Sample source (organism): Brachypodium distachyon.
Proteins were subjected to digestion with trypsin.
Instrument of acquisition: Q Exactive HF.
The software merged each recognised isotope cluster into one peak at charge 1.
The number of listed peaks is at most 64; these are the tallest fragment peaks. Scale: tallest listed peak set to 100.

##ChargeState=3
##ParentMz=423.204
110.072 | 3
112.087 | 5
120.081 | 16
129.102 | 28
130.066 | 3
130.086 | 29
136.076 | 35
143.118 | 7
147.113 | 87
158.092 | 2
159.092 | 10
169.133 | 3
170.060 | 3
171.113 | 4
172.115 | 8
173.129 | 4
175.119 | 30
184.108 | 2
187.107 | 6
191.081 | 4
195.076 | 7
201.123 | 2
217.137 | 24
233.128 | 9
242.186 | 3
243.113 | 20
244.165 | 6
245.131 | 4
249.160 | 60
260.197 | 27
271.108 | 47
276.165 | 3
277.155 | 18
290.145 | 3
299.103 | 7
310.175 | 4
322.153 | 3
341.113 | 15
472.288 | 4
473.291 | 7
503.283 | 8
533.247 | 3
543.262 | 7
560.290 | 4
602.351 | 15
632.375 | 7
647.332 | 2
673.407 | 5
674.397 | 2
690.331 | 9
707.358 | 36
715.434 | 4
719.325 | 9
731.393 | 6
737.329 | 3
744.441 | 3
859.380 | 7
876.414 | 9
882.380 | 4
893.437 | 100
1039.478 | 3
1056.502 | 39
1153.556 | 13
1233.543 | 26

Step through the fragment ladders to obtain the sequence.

Precursor m/z = 423.204, charge = 3+, neutral mass = 1266.590 Da.

y ladder from the C-terminus, baseline water + proton = 19.018:
y1 175.119: +156.101 = R
y2 290.145: +115.026 = D
y4 560.290: +270.145 = a gap, perhaps N + R
y5 707.358: +147.068 = F
y6 893.437: +186.079 = W
y7 1056.502: +163.065 = Y
y8 1153.556: +97.054 = P
Whole peptide (MH+) minus the last y ion: 114.04 = N

Partial sequence: NPYWF[270.145]DR.

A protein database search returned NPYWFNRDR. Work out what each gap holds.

270.145 Da is NR, whose residues add up to 270.144.
Peptide mass: 1266.589 Da (calculated).

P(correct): 0.99
What each peak is:
112.09 → imm. R-NH3
120.08 → imm. F
136.08 → imm. Y
158.09 → y1-NH3
159.09 → imm. W
175.12 → y1
184.11 → a2
195.08 → b2-NH3
290.15 → y2
533.25 → internal FNRD
543.26 → y4-NH3
560.29 → y4
690.33 → y5-NH3
707.36 → y5
876.41 → y6-NH3
893.44 → y6
1039.48 → y7-NH3
1056.50 → y7
1153.56 → y8